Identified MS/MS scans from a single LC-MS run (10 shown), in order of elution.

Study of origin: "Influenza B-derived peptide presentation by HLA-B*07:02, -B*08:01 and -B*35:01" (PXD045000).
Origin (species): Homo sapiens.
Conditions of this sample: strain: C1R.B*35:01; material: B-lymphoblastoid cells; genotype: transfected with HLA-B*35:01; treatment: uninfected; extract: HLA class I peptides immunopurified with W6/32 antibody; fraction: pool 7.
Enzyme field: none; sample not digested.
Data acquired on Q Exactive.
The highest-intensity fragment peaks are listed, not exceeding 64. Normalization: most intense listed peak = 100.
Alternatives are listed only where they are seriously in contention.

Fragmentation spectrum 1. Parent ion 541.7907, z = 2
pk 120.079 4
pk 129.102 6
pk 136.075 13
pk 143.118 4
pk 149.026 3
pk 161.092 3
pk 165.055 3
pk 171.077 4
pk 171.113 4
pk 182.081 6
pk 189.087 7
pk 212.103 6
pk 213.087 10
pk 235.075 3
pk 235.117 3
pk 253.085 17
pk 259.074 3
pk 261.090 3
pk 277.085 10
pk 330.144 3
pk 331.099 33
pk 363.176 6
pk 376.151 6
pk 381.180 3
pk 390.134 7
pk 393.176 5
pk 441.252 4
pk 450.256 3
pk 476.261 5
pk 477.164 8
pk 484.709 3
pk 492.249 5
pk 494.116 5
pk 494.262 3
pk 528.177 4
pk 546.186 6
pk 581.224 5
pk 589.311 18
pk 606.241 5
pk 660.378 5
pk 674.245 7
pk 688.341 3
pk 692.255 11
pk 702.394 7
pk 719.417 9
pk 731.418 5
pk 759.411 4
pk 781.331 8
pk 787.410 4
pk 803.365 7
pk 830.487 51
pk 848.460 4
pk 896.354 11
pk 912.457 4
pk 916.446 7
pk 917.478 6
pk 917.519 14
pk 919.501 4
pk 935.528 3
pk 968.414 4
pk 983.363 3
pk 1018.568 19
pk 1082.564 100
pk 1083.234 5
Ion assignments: y2 +SM(ox) = 253.085, y3 +K = 381.180, y4 +L = 494.262, y7 +FRD = 912.457, y8^2+ +A = 492.249, b2 +VA = 171.113, b5 +FRD = 589.311, b6 +L = 702.394, b7 +K = 830.487, b8 +S = 917.519, y2-CH4SO = 189.087, y2-H2O = 235.075, y7-CH4SO = 848.460, y8-CH4SO = 919.501, b8-H2O^2+ = 450.256, a2 = 143.118, precursor = 1082.564, Imm-F = 120.079
Suggested sequence: VAFRDLKSM(ox)
Posterior probability: 0.99
Formula: C47H79N13O14S
Matched intensity: 46%

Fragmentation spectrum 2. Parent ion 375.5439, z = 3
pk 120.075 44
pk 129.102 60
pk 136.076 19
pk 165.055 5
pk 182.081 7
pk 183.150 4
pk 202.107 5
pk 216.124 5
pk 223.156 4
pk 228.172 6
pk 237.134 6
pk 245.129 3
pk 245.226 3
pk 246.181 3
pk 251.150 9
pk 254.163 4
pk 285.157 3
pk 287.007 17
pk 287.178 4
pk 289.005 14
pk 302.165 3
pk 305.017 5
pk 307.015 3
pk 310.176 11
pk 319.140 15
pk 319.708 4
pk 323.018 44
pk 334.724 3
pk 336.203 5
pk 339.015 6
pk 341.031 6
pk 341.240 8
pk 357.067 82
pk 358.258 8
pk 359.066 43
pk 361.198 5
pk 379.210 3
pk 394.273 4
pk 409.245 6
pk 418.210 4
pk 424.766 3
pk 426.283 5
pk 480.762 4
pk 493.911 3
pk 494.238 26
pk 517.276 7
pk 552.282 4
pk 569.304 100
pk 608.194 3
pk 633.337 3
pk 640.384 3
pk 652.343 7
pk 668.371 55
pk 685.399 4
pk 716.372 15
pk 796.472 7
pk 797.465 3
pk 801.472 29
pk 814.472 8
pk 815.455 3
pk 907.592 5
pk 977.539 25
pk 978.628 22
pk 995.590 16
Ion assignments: y1 +Y = 182.081, y2 +K = 310.176, y3 +V = 409.245, y8 = 977.539, b2 +FP = 245.129, b6 = 716.372, y8-NH3^2+ = 480.762, Imm-Y = 136.076
Suggested sequence: FPRSIDVKY
Posterior probability: 0.90
Formula: C53H81N13O14
Matched intensity: 10%

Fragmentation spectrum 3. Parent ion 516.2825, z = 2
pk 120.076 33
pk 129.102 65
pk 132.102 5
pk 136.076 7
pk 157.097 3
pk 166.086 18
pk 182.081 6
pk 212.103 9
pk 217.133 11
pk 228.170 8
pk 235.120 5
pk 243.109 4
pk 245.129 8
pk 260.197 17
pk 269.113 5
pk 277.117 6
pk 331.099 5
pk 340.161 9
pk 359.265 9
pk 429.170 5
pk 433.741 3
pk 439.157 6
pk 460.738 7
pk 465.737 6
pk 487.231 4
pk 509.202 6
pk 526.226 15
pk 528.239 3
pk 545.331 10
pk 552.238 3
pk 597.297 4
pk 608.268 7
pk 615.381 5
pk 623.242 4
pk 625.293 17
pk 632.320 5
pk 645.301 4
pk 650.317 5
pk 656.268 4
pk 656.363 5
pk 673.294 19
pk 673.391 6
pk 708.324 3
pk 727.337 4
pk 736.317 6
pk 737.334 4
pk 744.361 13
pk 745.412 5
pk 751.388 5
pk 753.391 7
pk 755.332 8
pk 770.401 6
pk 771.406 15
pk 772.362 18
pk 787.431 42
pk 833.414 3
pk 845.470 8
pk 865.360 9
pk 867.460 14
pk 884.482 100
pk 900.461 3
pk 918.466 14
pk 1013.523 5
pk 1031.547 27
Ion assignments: y1 +L = 132.102, y2 +K = 260.197, y3 +V = 359.265, y5 +GE = 545.331, y6 +Q = 673.391, y7 +N = 787.431, y8 +P = 884.482, b2 +FP = 245.129, b4 +NQ = 487.231, b6 +GE = 673.294, b7 +V = 772.362, b8 +K = 900.461, y6-NH3 = 656.363, y7-NH3 = 770.401, y8-NH3 = 867.460, y8-H2O^2+ = 433.741, b6-NH3 = 656.268, b7-NH3 = 755.332, a2 = 217.133, a6 = 645.301, precursor = 1031.547, internal-PN = 212.103, internal-VK = 228.170, internal-NQ = 243.109, internal-PNQ = 340.161, internal-NQGE = 429.170, internal-PNQGE = 526.226, internal-PNQGEV = 625.293
Suggested sequence: FPNQGEVKL
Posterior probability: 0.99
Formula: C47H74N12O14
Matched intensity: 56%

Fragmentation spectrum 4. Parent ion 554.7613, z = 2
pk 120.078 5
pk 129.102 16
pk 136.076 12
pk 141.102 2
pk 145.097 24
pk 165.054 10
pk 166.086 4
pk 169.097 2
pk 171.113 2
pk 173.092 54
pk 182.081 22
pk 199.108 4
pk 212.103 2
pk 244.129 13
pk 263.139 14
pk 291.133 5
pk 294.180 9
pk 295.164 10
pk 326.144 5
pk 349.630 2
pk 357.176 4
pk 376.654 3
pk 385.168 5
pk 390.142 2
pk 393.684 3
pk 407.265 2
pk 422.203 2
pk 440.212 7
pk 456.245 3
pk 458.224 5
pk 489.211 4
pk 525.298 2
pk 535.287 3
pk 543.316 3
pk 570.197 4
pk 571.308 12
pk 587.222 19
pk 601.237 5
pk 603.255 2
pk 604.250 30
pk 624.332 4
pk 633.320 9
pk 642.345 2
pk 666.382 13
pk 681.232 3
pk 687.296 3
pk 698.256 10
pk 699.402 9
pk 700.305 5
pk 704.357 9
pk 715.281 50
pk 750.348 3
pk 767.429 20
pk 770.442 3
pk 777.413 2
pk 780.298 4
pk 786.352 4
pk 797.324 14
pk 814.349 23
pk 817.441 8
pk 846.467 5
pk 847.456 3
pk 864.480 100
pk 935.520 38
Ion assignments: y1 +Y = 182.081, y2 +L = 295.164, b2 +NP = 212.103, b3 +N = 326.144, b5 +NM(ox) = 587.222, b6 +Q = 715.281, b7 +V = 814.349, b5-NH3 = 570.197, b6-NH3 = 698.256, b7-CH4SO = 750.348, b7-NH3 = 797.324, a7 = 786.352, internal-NM(ox)Q = 390.142, internal-NM(ox)QV = 489.211, internal-PNNM(ox)Q = 601.237, internal-PNNM(ox)QV = 700.305, Imm-Y = 136.076
Suggested sequence: NPNNM(ox)QVLY
Posterior probability: 0.99
Formula: C47H73N13O16S
Matched intensity: 28%
Probable second peptide in the scan: TAAPTGTTIKF/2 at m/z 554.31, with y1 = 166.086, b2 = 173.092, b3 = 244.129, y2 = 294.180, y3 = 407.265, y6 = 666.382, y7 = 767.429, y8 = 864.480, y9 = 935.520

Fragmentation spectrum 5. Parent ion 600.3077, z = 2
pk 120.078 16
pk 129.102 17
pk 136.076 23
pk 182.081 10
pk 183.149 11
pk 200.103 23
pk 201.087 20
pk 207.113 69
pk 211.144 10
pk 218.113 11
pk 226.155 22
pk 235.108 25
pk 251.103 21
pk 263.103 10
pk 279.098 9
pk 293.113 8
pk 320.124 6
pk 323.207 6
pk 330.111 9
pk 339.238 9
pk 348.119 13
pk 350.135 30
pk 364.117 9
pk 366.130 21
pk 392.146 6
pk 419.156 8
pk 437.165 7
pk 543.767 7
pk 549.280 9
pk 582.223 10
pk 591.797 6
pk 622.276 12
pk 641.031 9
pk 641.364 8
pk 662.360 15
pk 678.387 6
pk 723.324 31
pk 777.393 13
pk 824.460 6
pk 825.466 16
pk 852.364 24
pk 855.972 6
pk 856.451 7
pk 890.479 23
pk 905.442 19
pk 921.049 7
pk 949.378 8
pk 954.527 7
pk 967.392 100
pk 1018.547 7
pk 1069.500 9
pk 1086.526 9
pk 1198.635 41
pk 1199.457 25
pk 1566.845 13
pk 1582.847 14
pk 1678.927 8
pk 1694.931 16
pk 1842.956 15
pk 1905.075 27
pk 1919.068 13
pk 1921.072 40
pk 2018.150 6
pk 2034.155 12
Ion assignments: y1 +Y = 182.081, y9 = 1086.526, y9^2+ = 543.767, b2 +IP = 211.144, b5 +NSH = 549.280, b6 +I = 662.360, b8 +LD = 890.479, b9 +Q = 1018.547, y2-NH3 = 293.113, y9-NH3 = 1069.500, a2 = 183.149, precursor-NH3^2+ = 591.797, Imm-Y = 136.076
Suggested sequence: IPNSHILDQY
Posterior probability: 0.90
Formula: C54H82N14O17
Matched intensity: 14%

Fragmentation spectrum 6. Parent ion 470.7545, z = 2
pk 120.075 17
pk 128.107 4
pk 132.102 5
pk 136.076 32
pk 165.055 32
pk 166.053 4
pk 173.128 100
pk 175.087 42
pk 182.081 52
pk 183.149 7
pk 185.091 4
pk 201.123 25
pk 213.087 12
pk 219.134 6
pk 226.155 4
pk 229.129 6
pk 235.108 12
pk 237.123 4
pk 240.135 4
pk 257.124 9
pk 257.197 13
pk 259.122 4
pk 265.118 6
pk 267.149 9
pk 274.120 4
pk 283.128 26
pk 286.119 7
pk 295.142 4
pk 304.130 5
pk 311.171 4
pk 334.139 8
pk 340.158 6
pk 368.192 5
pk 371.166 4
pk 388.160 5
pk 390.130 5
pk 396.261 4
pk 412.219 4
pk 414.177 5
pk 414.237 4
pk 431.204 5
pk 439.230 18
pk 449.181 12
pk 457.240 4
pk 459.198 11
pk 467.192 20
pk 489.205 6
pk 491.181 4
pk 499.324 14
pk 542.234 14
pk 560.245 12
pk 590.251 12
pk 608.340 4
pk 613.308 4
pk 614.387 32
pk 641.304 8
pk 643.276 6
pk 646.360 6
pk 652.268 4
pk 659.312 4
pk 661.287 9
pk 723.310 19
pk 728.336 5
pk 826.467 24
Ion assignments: y1 +L = 132.102, y5 = 499.324, y6 +M(ox) = 646.360, b2 +FF = 295.142, a2 = 267.149, a3 = 414.177
Suggested sequence: FFM(ox)PAAKL
Posterior probability: 0.90
Formula: C46H69N9O10S
Matched intensity: 6%

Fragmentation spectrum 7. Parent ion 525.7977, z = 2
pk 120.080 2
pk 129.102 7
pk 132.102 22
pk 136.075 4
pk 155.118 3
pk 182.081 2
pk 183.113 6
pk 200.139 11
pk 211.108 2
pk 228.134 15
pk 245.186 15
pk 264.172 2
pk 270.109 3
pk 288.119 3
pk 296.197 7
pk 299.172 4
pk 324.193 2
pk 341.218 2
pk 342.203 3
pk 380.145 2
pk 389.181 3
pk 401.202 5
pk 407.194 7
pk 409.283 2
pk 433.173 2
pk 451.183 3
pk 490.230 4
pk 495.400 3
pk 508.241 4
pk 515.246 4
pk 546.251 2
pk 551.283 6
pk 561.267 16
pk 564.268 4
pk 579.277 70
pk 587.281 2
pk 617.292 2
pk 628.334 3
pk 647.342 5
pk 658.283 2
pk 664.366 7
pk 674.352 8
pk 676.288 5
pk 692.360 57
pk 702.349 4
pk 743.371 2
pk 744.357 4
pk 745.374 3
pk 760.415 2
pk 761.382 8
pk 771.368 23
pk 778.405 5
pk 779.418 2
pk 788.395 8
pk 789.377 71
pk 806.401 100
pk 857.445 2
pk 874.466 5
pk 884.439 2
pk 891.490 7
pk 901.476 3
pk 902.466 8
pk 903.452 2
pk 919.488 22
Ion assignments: y1 +L = 132.102, y2 +L = 245.186, b3 +KYD = 407.194, b4 +T = 508.241, b5 +A = 579.277, b6 +L = 692.360, b7 +N = 806.401, b8 +L = 919.488, y3-H2O = 341.218, y3-NH3 = 342.203, b3-H2O = 389.181, b4-H2O = 490.230, b5-H2O = 561.267, b6-H2O = 674.352, b7-H2O = 788.395, b7-NH3 = 789.377, b8-H2O = 901.476, b8-NH3 = 902.466, a2 = 264.172, a5 = 551.283, a6 = 664.366, a7 = 778.405, a8 = 891.490, internal-LN-CO = 200.139, internal-LN = 228.134, internal-DTA-H2O = 270.109, internal-DTA = 288.119, internal-ALN = 299.172, internal-YDT = 380.145, internal-DTAL = 401.202, internal-YDTA = 451.183, Imm-Y = 136.075
Suggested sequence: KYDTALNLL
Posterior probability: 0.99
Formula: C48H79N11O15
Matched intensity: 80%

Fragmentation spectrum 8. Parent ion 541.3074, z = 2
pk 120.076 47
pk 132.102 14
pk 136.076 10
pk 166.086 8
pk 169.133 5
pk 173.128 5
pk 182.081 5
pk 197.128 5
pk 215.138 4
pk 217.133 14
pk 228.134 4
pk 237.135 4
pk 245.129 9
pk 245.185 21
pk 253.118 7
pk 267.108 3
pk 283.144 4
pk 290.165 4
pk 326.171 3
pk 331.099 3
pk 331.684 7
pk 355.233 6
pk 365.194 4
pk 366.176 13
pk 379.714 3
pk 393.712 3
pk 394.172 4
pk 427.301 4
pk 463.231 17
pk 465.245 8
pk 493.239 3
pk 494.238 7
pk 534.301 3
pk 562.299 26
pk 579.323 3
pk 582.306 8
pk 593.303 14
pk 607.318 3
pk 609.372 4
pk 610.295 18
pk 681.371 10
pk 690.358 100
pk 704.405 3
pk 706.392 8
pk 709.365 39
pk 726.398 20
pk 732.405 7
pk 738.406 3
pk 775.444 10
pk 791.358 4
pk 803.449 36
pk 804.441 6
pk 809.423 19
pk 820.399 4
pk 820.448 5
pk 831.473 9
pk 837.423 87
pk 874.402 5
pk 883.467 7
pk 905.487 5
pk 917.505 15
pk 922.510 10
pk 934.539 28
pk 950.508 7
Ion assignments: y1 +L = 132.102, y2 +L = 245.185, y5 +HVQ = 609.372, y6 +E = 738.406, y8 +PV = 934.539, b2 +FP = 245.129, b5 +VEH = 610.295, b6 +V = 709.365, b7 +Q = 837.423, b8 +L = 950.508, y3-H2O = 355.233, y7-NH3 = 820.448, y8-NH3 = 917.505, b7-NH3 = 820.399, a2 = 217.133, a5 = 582.306, a6 = 681.371, a7 = 809.423, a8 = 922.510, internal-PVE = 326.171, internal-HVQ = 365.194, internal-VEH = 366.176, internal-PVEH = 463.231, internal-VEHV = 465.245, internal-EHVQ = 494.238, internal-PVEHV = 562.299, internal-PVEHVQ = 690.358
Suggested sequence: FPVEHVQLL
Posterior probability: 0.99
Formula: C52H80N12O13
Matched intensity: 63%

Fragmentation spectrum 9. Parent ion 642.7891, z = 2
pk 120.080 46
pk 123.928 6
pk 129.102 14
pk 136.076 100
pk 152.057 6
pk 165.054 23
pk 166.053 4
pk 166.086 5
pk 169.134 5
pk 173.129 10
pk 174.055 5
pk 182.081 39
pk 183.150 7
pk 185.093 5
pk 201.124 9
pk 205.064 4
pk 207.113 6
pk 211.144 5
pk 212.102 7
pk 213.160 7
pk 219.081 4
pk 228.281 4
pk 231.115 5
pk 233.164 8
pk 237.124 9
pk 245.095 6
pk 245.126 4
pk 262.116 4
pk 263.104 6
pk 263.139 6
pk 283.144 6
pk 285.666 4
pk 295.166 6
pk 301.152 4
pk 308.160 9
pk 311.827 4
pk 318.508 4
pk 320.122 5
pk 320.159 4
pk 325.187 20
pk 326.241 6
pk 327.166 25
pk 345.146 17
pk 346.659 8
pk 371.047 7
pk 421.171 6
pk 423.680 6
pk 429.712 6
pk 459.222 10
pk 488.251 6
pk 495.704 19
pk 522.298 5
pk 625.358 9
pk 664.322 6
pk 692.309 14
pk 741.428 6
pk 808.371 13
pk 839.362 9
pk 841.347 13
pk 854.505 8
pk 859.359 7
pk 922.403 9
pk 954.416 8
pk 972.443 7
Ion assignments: y1 +Y = 182.081, y2 +Y = 345.146, b2 +NP = 212.102, b3 +I = 325.187, b4 +Y = 488.251, b6 +GM(ox) = 692.309, b3-NH3 = 308.160, b8-H2O = 922.403, internal-PI-CO = 183.150, internal-GM(ox) = 205.064, internal-PI = 211.144, Imm-F = 120.080, Imm-Y = 136.076
Suggested sequence: NPIYGM(ox)FTYY
Posterior probability: 0.99
Formula: C62H81N11O17S
Matched intensity: 42%

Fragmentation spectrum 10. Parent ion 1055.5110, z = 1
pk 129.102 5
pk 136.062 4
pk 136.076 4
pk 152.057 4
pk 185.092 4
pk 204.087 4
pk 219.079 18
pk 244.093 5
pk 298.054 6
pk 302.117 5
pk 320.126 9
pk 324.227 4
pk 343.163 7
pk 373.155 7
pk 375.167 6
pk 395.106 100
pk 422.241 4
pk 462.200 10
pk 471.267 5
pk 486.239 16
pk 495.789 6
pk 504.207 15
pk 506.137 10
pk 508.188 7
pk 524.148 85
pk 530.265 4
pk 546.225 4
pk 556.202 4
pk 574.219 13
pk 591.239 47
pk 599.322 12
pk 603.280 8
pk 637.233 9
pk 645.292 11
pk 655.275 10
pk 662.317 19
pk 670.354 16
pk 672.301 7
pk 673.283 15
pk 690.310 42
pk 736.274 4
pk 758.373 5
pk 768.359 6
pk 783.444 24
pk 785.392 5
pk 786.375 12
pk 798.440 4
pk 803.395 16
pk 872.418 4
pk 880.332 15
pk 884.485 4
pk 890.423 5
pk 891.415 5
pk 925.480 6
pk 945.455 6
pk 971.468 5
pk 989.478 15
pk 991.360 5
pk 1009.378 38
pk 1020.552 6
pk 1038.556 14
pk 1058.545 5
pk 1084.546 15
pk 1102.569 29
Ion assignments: b2 +SP = 185.092, b4 +YN = 462.200, b5 +E = 591.239, b6 +V = 690.310, b7 +L = 803.395, b8 +S = 890.423, b5-NH3 = 574.219, b6-H2O = 672.301, b6-NH3 = 673.283, b7-H2O = 785.392, b7-NH3 = 786.375, b8-H2O = 872.418, a6 = 662.317, internal-NEV = 343.163, internal-PYN = 375.167, internal-PYNE = 504.207, internal-PYNEV = 603.280, Imm-Y = 136.076
Suggested sequence: SPYNEVLSF
Posterior probability: 0.99
Formula: C49H70N10O16
Matched intensity: 29%